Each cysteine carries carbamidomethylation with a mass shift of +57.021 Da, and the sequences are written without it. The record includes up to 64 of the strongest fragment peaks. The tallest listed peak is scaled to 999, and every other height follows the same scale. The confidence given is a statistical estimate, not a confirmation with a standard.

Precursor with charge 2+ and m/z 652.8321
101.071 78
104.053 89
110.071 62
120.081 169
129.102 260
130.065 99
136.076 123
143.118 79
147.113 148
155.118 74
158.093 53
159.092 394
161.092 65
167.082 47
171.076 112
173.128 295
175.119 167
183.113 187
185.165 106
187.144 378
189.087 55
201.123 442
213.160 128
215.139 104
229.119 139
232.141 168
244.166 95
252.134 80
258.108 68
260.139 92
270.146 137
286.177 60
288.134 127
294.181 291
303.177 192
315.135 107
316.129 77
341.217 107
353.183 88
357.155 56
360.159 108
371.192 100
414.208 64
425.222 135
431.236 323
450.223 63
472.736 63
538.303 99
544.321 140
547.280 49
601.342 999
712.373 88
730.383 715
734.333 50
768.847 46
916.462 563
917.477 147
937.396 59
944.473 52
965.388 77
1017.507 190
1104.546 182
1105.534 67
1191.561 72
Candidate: LSSTWEGIQAGR [very high, 99%]
PTMs: none | Calculated mass: 1303.6521 Da | Mass error: -1.9 ppm | Matched intensity: 60% | Cleavages seen: 10 of 11 | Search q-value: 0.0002
Peak assignments: y6 (601.342), y7 (730.383), y8 (916.462), b2 (201.123), W immonium (159.092), y4 (431.236), a2 (173.128), y3 (303.177), y9 (1017.507), b2-18 (183.113), y10 (1104.546), y2 (232.141), y1 (175.119), y5 (544.321), b3-18 (270.146), TW internal (288.134), ST-18 internal (171.076), b4-18 (371.192), TW-28 internal (260.139), y7-18 (712.373), Q immonium (101.071), WE internal (316.129), ST-28 internal (161.092), y4-17 (414.208), y8-17(2+) (450.223), ST internal (189.087), y1-17 (158.093)

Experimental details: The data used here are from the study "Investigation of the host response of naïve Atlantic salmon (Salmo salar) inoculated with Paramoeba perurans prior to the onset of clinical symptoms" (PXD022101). Biological source: Salmo salar. The sample: material: blood serum. Proteolysis: trypsin. For these measurements the instrument was Q Exactive and fragmentation was done by HCD.